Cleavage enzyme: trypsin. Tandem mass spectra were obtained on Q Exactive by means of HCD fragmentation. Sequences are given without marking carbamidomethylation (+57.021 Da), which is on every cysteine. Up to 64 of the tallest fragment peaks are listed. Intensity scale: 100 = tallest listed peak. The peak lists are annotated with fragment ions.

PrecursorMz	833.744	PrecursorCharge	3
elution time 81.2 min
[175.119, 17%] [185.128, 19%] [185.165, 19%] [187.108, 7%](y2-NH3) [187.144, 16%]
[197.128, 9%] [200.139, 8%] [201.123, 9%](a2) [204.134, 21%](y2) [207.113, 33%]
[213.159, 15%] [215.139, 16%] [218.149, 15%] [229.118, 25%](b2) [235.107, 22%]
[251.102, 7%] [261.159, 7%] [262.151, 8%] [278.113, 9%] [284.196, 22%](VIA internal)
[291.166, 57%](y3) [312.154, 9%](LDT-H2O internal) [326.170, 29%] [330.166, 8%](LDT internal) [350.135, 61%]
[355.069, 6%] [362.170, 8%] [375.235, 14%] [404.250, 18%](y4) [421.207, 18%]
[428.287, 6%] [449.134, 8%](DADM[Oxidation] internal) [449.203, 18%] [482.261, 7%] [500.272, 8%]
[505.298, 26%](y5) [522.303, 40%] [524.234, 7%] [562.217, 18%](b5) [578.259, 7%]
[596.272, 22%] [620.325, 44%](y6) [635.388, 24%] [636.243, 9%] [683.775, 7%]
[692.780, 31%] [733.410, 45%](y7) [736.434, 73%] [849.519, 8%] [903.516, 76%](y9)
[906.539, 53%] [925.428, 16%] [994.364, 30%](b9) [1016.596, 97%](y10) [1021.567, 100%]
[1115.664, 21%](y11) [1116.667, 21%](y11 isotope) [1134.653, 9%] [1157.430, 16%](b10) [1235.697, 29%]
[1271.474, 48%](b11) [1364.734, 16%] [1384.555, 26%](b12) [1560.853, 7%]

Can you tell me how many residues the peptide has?
Residues: 23.

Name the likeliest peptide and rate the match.
IDADM[Oxidation]STEDYNLVIAVLDTLSGK
Est. probability: 99%